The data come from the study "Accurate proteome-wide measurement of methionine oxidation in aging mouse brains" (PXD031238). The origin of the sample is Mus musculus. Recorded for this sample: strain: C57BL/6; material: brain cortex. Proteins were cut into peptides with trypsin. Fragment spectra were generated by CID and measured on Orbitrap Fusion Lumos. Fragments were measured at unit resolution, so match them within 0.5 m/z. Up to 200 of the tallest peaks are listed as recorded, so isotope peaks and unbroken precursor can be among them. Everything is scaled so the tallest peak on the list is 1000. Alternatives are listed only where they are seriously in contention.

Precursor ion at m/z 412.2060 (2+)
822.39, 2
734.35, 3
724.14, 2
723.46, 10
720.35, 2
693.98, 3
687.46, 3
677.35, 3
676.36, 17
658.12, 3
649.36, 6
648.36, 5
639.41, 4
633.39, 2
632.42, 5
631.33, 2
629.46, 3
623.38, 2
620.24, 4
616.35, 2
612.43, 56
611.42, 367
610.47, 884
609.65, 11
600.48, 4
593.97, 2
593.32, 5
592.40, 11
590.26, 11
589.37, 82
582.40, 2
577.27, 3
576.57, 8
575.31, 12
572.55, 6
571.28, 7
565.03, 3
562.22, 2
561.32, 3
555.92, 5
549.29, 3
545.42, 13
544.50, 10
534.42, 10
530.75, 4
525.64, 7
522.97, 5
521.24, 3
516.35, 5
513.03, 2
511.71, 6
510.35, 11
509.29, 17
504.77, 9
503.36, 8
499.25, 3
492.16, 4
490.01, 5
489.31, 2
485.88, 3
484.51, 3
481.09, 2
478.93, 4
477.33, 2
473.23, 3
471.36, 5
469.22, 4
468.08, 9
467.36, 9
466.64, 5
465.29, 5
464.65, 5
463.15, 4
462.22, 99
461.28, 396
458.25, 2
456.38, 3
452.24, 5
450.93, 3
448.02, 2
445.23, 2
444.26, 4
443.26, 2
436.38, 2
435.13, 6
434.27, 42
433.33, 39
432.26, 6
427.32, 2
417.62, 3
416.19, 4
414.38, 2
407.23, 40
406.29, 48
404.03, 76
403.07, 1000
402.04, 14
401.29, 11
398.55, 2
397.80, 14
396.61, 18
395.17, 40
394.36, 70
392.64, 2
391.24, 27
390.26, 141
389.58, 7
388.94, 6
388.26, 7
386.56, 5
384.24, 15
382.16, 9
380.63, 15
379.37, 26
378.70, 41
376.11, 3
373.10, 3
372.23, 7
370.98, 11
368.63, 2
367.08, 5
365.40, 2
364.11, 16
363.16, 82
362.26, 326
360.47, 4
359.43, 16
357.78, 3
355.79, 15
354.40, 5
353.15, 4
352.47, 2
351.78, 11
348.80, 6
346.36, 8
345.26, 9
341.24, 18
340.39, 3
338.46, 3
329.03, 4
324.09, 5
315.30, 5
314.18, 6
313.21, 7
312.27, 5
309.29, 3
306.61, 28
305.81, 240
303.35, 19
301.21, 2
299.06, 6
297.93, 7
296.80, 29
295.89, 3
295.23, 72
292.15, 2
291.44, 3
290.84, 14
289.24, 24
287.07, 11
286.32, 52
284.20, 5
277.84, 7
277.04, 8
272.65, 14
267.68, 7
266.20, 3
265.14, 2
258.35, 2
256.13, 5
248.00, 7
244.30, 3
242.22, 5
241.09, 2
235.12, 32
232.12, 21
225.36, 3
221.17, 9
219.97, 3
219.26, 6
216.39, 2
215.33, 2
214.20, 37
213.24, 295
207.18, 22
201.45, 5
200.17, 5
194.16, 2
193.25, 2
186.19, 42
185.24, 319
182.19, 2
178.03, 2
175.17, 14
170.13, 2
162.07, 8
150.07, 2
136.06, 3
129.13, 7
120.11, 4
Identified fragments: 232.12 [y2 +GR]; 390.26 [y4 +SA]; 461.28 [y5 +A]; 589.37 [y6 +Q]; 295.23 [y6++]; 235.12 [b2 +FS]; 434.27 [b4 +QA]; 207.18 [a2]; 406.29 [a4]; 403.07 [parent-H2O++]; 391.24 [y4 13C]; 435.13 [b4 13C]; 462.22 [y5 13C]; 590.26 [y6 13C]
Interpretation: FSQASAGR
Estimated probability: 99%
Modified residues: none | Elemental formula: C34H54N12O12 | Precursor mass error: -1.2 ppm | Explained intensity: 33% | Bond coverage: 4 of 7 | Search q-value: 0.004 | Neutral mass: 822.397 Da